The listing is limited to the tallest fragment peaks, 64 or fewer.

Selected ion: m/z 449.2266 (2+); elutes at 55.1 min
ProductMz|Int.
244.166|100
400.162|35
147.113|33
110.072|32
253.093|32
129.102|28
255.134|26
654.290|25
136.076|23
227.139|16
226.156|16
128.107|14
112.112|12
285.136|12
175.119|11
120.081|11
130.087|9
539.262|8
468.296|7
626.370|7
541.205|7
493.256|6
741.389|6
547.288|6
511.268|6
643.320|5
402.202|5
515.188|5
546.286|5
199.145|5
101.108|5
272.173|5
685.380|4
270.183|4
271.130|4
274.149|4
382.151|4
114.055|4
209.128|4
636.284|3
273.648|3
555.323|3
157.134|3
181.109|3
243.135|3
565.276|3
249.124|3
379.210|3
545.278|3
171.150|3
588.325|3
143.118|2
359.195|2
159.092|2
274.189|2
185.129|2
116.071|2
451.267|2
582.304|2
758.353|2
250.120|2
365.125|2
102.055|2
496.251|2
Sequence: (+26.02)-IDFHDPK
Confidence: probable, 90%
Monoisotopic mass: 896.4392 Da | Backbone bonds with an ion: 6 of 6 | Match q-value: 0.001
Ions assigned:
y(2): 244.166
DFH internal: 400.162
y(1): 147.113
Imm-H: 110.072
HD internal: 253.093
y(1)-18: 129.102
b(2): 255.134
b(5): 654.290
a(2): 227.139
y(2)-18: 226.156
a(1): 112.112
FH internal: 285.136
Imm-F: 120.081
y(1)-17: 130.087
b(4): 539.262
a(4): 511.268
y(5): 643.320
b(3): 402.202
DFHD internal: 515.188
Imm-K: 101.108
b(5)-18: 636.284
y(3): 359.195
y(6): 758.353
y(4): 496.251

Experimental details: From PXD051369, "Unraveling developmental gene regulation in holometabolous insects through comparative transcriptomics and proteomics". Sample origin: Bombyx mori. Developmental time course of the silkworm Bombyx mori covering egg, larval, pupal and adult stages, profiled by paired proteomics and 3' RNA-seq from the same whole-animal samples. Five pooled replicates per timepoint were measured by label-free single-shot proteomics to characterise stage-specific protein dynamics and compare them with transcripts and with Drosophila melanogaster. Sample conditions: material: whole animal; time: pupa, day 3 post-pupation; stage: pupa. Proteins were proteolysed with trypsin. MS instrument: Orbitrap Exploris 480 | fragmentation: HCD.